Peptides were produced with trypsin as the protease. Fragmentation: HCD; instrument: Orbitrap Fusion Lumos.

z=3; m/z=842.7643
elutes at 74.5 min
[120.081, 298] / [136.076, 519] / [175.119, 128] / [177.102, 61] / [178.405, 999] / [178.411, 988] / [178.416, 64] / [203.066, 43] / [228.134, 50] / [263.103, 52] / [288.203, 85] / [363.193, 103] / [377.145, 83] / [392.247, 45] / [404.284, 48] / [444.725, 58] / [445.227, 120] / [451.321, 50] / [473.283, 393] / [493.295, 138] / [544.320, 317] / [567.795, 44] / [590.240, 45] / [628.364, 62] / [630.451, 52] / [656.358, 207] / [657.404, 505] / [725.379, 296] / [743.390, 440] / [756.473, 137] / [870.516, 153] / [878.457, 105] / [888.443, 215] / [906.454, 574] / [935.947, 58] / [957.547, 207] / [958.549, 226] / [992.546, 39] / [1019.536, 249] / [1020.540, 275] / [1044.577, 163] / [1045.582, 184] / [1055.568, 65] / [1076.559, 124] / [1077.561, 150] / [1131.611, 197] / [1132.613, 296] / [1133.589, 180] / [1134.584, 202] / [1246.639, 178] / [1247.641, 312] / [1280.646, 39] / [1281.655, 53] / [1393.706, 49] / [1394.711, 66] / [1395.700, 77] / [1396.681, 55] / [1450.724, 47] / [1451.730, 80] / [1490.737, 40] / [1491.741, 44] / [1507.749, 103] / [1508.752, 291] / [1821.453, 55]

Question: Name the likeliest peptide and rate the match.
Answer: (tmtpro)-STYSYLGGFDSSSNVLAGQLR
Confidence in the match: 99%
Not ruled out: none

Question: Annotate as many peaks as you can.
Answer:
  175.119 y1
  288.203 y2
  473.283 y4
  544.320 y5
  657.404 y6
  756.473 y7
  870.516 y8
  957.547 y9
  1044.577 y10
  1131.611 y11
  1246.639 y12
  1393.706 y13
  1450.724 y14
  1507.749 y15
  392.247 b1
  493.295 b2
  656.358 b3
  743.390 b4
  906.454 b5
  1019.536 b6
  1076.559 b7
  1133.589 b8
  1280.646 b9
  725.379 b4-H2O
  888.443 b5-H2O
  628.364 a3
  878.457 a5
  203.066 internal DS
  228.134 internal LGG
  263.103 internal FD
  377.145 internal GGFD
  120.081 Imm-F
  136.076 Imm-Y
  958.549 y9 isotope
  1020.540 b6 isotope
  1045.582 y10 isotope
  1077.561 b7 isotope
  1134.584 b8 isotope
  1281.655 b9 isotope
  1394.711 y13 isotope
  1451.730 y14 isotope

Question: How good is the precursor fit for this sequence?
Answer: The calculated m/z comes out at 842.7647, for an error of -0.5 ppm.

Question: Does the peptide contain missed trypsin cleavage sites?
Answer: There are none.

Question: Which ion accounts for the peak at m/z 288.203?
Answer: The peak at m/z 288.203 belongs to y2, i.e. the last 2 residues (LR), charge 1+.

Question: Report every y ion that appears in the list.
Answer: y1, y2, y4, y5, y6, y7, y8, y9, y10, y11, y12, y13, y14 and y15.